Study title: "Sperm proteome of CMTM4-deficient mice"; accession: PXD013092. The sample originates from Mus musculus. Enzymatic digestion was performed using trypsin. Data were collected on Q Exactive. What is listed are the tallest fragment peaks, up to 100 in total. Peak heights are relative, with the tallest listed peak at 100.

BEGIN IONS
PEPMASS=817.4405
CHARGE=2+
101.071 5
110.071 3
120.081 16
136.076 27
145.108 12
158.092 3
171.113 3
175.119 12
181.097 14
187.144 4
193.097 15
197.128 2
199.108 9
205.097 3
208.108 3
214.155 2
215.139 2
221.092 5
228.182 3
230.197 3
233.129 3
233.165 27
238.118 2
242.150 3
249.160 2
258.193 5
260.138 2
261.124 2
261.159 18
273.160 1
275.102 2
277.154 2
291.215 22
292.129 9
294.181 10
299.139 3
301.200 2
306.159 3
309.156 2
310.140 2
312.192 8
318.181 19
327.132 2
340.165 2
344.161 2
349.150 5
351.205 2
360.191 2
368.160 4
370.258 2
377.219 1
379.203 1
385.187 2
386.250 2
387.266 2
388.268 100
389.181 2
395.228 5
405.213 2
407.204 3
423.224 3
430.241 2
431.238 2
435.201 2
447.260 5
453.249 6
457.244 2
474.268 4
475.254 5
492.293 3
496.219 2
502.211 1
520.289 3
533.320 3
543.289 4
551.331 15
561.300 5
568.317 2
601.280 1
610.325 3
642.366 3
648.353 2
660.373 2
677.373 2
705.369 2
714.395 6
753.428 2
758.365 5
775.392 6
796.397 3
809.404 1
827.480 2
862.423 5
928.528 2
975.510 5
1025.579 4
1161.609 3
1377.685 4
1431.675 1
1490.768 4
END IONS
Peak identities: 291.22 y1, 388.27 y2, 551.33 y3, 714.40 y4, 827.48 y5, 928.53 y6, 1025.58 y7, 261.16 b2, 318.18 b3, 370.26 y2-H2O, 533.32 y3-H2O, 568.32 y8-H2O++, 233.17 a2, 171.11 int(PT-CO), 181.10 int(PT-H2O), 187.14 int(TI-CO), 193.10 int(GY-CO), 197.13 int(TI-H2O), 199.11 int(PT), 205.10 int(FG), 215.14 int(TI), 221.09 int(GY), 233.13 int(YP-CO), 249.16 int(IY-CO), 261.12 int(YP), 277.15 int(IY), 292.13 int(YQ), 294.18 int(PTI-H2O), 299.14 int(YY-CO), 312.19 int(PTI), 327.13 int(YY), 349.15 int(GYQ), 368.16 int(FGY), 389.18 int(YQP), 475.25 int(PTIY), 496.22 int(FGYQ), 101.07 Imm-Q, 120.08 Imm-F, 136.08 Imm-Y, 145.11 whole tag
Top candidate: LFGYQPTIYYPK[iTRAQ4plex] (secure)
Modifications: an iTRAQ 4-plex tag on K12; Calculated mass: 1632.8674 Da; Share of listed intensity explained: 70%; Bonds covered: 9 of 11; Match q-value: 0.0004; From protein: NAD(P)H-hydrate epimerase (Naxe, Q8K4Z3); Order taken from the database: L1-F2, Y4-Q5